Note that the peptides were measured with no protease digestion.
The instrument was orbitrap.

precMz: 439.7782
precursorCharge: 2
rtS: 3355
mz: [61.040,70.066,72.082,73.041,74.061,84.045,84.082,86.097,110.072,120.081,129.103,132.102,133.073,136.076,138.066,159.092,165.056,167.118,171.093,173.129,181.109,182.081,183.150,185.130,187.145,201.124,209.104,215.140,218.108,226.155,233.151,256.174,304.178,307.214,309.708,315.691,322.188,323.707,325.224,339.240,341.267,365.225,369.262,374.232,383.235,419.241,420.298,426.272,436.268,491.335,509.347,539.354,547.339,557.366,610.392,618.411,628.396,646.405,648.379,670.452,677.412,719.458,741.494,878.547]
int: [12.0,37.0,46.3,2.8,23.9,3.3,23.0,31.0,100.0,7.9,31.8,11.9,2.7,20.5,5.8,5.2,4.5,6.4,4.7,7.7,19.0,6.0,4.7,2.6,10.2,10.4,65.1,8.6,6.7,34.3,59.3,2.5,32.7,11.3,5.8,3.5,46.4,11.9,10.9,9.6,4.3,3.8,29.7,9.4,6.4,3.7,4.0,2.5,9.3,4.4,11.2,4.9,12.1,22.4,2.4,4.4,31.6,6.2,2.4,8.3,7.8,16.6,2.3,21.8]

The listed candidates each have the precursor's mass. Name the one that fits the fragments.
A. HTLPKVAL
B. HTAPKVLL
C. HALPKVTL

Pick C, HALPKVTL. In terms of matched b and y ions, the counts are 3 for A, 3 for B and 12 for C.

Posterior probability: 0.99
What each peak is: 110.072 (immonium H), 209.104 (b2), 233.151 (y2), 322.188 (b3), 72.082 (immonium V), 70.066 (immonium P), 226.155 (int. PK), 304.178 (b3-H2O), 628.396 (b6-H2O), 86.097 (immonium L/I), 74.061 (immonium T), 84.082 (immonium K-NH3), 557.366 (y5), 878.547 (precursor), 181.109 (a2), 547.339 (b5), 132.102 (y1), 323.707 (b6++), 325.224 (int. PKV), 201.124 (int. VT), 339.240 (int. LPK), 374.232 (b7++), 215.140 (y2-H2O), 670.452 (y6), 173.129 (int. VT-CO), 646.405 (b6), 539.354 (y5-H2O), 618.411 (a6), 365.225 (b7-H2O++), 419.241 (b4), 185.130 (int. AL), 426.272 (int. PKVT), 741.494 (y7)